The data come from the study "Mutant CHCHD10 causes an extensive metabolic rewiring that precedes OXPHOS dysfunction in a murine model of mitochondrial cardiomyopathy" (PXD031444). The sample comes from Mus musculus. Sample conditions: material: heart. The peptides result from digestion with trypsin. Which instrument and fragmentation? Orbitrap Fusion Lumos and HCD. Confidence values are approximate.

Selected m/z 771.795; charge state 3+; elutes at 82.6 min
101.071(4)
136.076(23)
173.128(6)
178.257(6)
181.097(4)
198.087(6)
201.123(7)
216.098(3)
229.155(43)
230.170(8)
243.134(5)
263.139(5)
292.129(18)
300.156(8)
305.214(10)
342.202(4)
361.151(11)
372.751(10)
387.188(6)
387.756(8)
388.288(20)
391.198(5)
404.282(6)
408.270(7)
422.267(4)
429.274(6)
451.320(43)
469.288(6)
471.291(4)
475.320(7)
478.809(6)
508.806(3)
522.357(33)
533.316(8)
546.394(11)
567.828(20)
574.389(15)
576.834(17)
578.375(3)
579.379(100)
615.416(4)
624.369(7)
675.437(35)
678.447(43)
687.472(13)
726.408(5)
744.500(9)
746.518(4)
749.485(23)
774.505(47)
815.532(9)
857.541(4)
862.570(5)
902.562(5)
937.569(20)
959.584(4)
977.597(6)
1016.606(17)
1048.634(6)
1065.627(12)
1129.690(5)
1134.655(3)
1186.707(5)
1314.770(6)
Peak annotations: imm(Q) (101.071), imm(Y) (136.076), int(SI-CO) (173.128), int(QS-H2O) (198.087), int(SI) (201.123), int(QS) (216.098), int(LE) (243.134), int(VY) (263.139), int(YQ) (292.129), int(IAD) (300.156), tag ion (305.214), int(LEV) (342.202), int(SIAD) (387.188), b4++ (387.756), int(VYQ) (391.198), y1 (451.320), b5++ (469.288), y2 (522.357), b6++ (533.316), b2 (546.394), b7-H2O++ (567.828), b7++ (576.834), y3 (579.379), b8-H2O++ (624.369), b3 (675.437), y4 (678.447), b10++ (726.408), y5 (749.485), b4 (774.505), y6 (862.570), b5 (937.569), y7-H2O (959.584), y7 (977.597), y8 (1048.634), b6 (1065.627), b7-H2O (1134.655)
Putative peptide: K[TMTpro]LEVYQSIADLAVGAK[TMTpro] (prob. 95%) / [TMTpro]-KLEVYQSIADLAVGAK[TMTpro] (prob. 5%)
These differ only in where the modification sits.
Mods: a TMTpro tag on K1 and a TMTpro tag on K16
Elemental formula: C93[13C]14H179N21[15N]4O30
Matched intensity: 70%
Backbone bonds with an ion: 14 of 15
Protein match: Myosin-binding protein C, cardiac-type (Mybpc3, O70468)
Location: 540-555
Protein's organism: Mus musculus
Residues whose order the peaks leave open: K1-L2